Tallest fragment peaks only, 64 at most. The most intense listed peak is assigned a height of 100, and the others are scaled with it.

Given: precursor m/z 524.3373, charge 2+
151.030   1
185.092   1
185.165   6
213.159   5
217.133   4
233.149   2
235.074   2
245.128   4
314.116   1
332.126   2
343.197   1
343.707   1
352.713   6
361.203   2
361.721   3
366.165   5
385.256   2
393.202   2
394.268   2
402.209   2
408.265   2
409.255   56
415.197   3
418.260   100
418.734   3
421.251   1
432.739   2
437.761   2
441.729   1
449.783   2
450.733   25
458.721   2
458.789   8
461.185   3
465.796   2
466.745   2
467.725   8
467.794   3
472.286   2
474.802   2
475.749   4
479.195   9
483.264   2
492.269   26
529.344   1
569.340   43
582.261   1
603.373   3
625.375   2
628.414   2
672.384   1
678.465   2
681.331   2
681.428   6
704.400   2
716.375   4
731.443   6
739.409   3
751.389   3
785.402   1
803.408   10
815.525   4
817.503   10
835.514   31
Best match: VLPIRVHTI (high, 98%)
Mods: none; Theoretical neutral mass: 1046.6600 Da; Intensity explained: 51%; Backbone bonds with an ion: 6 of 8; Protein: S-adenosylmethionine synthase isoform type-2 (MAT2A, P31153); Location: 195-203; Precursor neutral mass: 1046.660 Da; Residues whose order the peaks leave open: P3-I4, R5-V6
Ions assigned:
ion	m/z
a2	185.165
b2	213.159
y2	233.149
b7^2+	408.265
y7-18^2+	409.255
y7^2+	418.260
b8-18^2+	449.783
b8^2+	458.789
y8-18^2+	465.796
y8^2+	474.802
PIRVH internal	603.373
y5	625.375
b6	678.465
b7	815.525
y7-18	817.503
y7	835.514

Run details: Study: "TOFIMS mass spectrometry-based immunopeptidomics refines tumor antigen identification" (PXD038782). Origin (species): Homo sapiens. Recorded for this sample: extract: HLA ligand immunoaffinity purification; method: Orbitrap Fusion Lumos DDA. Note that the peptides were measured with no protease digestion. The peptide ions were fragmented by CID.